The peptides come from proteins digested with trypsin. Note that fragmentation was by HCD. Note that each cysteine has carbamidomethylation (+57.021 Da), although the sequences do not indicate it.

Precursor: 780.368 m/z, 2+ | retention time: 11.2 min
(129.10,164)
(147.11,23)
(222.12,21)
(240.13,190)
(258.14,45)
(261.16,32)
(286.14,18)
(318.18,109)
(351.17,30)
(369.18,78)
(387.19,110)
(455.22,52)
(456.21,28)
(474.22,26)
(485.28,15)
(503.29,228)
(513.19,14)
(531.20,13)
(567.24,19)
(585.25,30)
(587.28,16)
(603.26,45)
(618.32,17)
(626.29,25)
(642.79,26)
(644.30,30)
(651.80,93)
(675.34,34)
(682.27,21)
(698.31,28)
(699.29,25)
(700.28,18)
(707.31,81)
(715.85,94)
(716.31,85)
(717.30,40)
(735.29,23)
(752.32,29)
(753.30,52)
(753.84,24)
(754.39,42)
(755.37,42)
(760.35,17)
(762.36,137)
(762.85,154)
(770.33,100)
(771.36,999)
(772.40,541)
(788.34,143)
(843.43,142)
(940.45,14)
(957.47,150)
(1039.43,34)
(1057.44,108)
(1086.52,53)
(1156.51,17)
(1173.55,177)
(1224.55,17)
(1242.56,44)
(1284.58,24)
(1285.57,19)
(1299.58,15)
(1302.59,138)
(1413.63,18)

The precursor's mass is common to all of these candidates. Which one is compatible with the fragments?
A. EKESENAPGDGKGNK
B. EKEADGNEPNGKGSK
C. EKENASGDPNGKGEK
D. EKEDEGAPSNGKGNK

It's A: EKESENAPGDGKGNK. A count of matched b and y ions gives 26 for A, 10 for B, 13 for C and 16 for D.

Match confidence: high
Labelled peaks:
147.11 → y1 +K
261.16 → y2 +N
318.18 → y3 +G
503.29 → y5 +GK
618.32 → y6 +D
675.34 → y7 +G
772.40 → y8 +P
843.43 → y9 +A
957.47 → y10 +N
1086.52 → y11 +E
1173.55 → y12 +S
587.28 → y12^2+
1302.59 → y13 +E
651.80 → y13^2+
715.85 → y14^2+ +K
258.14 → b2 +EK
387.19 → b3 +E
474.22 → b4 +S
603.26 → b5 +E
717.30 → b6 +N
788.34 → b7 +A
1057.44 → b10 +PGD
1242.56 → b12 +GK
1299.58 → b13 +G
1413.63 → b14 +N
707.31 → b14^2+
129.10 → y1-H2O
755.37 → y8-NH3
940.45 → y10-NH3
1156.51 → y12-NH3
1284.58 → y13-H2O
1285.57 → y13-NH3
642.79 → y13-H2O^2+
240.13 → b2-H2O
369.18 → b3-H2O
456.21 → b4-H2O
585.25 → b5-H2O
699.29 → b6-H2O
700.28 → b6-NH3
770.33 → b7-H2O
1039.43 → b10-H2O
1224.55 → b12-H2O
698.31 → b14-H2O^2+
760.35 → a7
771.36 → prec-H2O^2+
455.22 → int(PGDGK)